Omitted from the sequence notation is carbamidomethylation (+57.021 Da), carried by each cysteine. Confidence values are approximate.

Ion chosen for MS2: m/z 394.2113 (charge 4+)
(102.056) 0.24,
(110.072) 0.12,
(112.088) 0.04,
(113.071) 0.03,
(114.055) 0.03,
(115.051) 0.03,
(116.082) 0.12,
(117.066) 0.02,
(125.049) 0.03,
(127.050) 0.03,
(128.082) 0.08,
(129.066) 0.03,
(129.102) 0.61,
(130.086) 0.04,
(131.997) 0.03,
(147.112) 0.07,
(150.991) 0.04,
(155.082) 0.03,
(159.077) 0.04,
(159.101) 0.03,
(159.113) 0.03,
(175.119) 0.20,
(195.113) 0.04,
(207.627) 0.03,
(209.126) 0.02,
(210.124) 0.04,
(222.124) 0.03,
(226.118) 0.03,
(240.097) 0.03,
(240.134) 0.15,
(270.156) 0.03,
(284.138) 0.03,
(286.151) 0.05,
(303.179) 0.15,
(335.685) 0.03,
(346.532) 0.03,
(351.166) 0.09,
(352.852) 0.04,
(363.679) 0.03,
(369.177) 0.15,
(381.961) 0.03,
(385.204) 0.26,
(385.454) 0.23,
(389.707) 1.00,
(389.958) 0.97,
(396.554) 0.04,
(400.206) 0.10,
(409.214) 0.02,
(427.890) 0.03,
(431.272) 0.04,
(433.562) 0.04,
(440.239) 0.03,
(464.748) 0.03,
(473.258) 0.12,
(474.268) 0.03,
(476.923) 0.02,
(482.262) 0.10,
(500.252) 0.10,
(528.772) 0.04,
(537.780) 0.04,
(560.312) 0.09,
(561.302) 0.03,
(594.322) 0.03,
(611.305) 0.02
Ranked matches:
* EKELEKEQEKQR (99%)
Molecular formula: C65H112N20O25; Calculated mass: 1572.8107 Da; Share of listed intensity explained: 58%; Backbone bonds with an ion: 9 of 11; Source protein: Protein PRRC2C (PRRC2C, Q9Y520); Location: 542-553; Measured neutral mass: 1572.816 Da; Residues the ladder does not order: K2-E3, E7-Q8
Assignments: a1 at 102.056 | imm R-NH3 at 112.088 | y1 at 175.119 | y3-NH3++ at 207.627 | b2-H2O at 240.134 | y2-NH3 at 286.151 | y2 at 303.179 | y5-H2O++ at 335.685 | b3-H2O at 369.177 | precursor-H2O++++ at 389.707 | precursor-NH3++++ at 389.958 | y9+++ at 396.554 | y6-H2O++ at 400.206 | y6++ at 409.214 | y3 at 431.272 | y7-NH3++ at 464.748 | y7++ at 473.258 | y11+++ at 482.262 | y8-H2O++ at 528.772 | y8++ at 537.780 | y4 at 560.312 | y9++ at 594.322 | b5-H2O at 611.305

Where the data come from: Origin (species): Homo sapiens. Cleavage enzyme: trypsin. Fragmentation method: HCD.